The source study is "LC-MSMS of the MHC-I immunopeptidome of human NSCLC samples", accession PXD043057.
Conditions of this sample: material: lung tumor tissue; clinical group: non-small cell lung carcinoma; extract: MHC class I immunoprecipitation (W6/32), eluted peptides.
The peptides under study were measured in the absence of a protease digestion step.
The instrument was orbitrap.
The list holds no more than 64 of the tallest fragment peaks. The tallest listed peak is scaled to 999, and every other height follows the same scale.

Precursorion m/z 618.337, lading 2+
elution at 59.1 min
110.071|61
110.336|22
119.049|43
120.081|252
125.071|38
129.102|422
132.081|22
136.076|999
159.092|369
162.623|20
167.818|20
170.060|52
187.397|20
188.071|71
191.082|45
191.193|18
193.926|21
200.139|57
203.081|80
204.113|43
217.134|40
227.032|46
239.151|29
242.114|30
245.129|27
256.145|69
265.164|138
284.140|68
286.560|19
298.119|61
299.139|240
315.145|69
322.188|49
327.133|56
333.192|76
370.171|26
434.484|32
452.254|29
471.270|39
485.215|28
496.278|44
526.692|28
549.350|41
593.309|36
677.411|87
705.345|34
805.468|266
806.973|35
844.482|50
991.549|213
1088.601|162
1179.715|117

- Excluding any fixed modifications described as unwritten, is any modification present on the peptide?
  No, there is none to report.

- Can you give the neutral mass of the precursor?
  Computed: 1234.659 Da. Method: (m/z − 1.00728) × 2.

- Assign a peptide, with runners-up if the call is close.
  FPWQQKVRF
ID confidence: high, 99%

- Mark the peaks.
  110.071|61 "unknown"
110.336|22 "unknown"
119.049|43 "unknown"
120.081|252 "immonium F"
125.071|38 "unknown"
129.102|422 "unknown"
132.081|22 "unknown"
136.076|999 "unknown"
159.092|369 "immonium W"
162.623|20 "unknown"
167.818|20 "unknown"
170.060|52 "unknown"
187.397|20 "unknown"
188.071|71 "unknown"
191.082|45 "unknown"
191.193|18 "unknown"
193.926|21 "unknown"
200.139|57 "unknown"
203.081|80 "unknown"
204.113|43 "unknown"
217.134|40 "a2+"
227.032|46 "unknown"
239.151|29 "unknown"
242.114|30 "unknown"
245.129|27 "b2+"
256.145|69 "unknown"
265.164|138 "unknown"
284.140|68 "unknown"
286.560|19 "unknown"
298.119|61 "unknown"
299.139|240 "unknown"
315.145|69 "unknown"
322.188|49 "y2+"
327.133|56 "unknown"
333.192|76 "unknown"
370.171|26 "unknown"
434.484|32 "unknown"
452.254|29 "unknown"
471.270|39 "unknown"
485.215|28 "unknown"
496.278|44 "y7++"
526.692|28 "unknown"
549.350|41 "y4+"
593.309|36 "unknown"
677.411|87 "y5+"
705.345|34 "unknown"
805.468|266 "y6+"
806.973|35 "unknown"
844.482|50 "unknown"
991.549|213 "y7+"
1088.601|162 "y8+"
1179.715|117 "unknown"

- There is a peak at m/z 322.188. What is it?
  The identity of the m/z 322.188 peak is y2+: the last 2 residues (RF), charge 1+.

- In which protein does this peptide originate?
  LIM domain kinase 2 (LIMK2, P53671), residues 423 to 431.

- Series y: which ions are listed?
  y2, y4, y5, y6, y7 and y8.